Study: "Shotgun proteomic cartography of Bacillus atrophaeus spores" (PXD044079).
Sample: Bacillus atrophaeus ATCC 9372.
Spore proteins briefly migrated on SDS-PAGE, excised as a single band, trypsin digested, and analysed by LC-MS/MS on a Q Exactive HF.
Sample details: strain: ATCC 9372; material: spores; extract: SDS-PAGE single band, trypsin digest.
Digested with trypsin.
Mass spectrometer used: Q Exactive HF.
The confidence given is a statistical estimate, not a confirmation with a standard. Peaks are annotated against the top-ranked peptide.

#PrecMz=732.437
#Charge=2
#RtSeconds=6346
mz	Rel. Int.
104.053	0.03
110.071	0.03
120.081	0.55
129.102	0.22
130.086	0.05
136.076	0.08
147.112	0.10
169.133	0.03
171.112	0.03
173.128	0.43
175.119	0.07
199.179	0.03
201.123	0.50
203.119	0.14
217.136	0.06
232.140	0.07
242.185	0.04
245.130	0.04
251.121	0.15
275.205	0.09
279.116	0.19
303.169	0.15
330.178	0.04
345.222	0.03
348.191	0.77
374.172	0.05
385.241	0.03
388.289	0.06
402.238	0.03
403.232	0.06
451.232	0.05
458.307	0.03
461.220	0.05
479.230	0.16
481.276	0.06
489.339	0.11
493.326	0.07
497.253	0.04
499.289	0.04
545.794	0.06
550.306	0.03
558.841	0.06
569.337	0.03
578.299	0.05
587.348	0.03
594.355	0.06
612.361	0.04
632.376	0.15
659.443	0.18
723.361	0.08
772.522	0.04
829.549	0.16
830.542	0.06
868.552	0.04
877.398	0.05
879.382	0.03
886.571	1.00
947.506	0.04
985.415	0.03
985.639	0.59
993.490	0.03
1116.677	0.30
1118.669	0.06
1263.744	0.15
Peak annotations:
104.053,immonium M
120.081,immonium F
129.102,y1-H2O
130.086,y1-NH3
147.112,y1
171.112,internal-GI
173.128,a2
201.123,b2
242.185,internal-LK
251.121,internal-FM-CO
275.205,y2
279.116,internal-FM
330.178,b3-H2O
348.191,b3
385.241,internal-IGLT
388.289,y3
451.232,a4
461.220,b4-H2O
479.230,b4
489.339,y4
493.326,y10 2+
550.306,a5
558.841,y11 2+
578.299,b5
632.376,y12 2+
659.443,y6
772.522,y7
829.549,y8
868.552,y9-H2O
886.571,y9
985.639,y10
1116.677,y11
1263.744,y12
Suggested sequence: SLFMVGGIGLTLKK, probability 99%
Theoretical neutral mass: 1462.8582 Da | Backbone bonds with an ion: 11 of 13 | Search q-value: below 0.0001 | Protein match: NAD-disulfide oxidoreductase (BATR1942_13880, A0ABM5M0M1) | Organism: Bacillus atrophaeus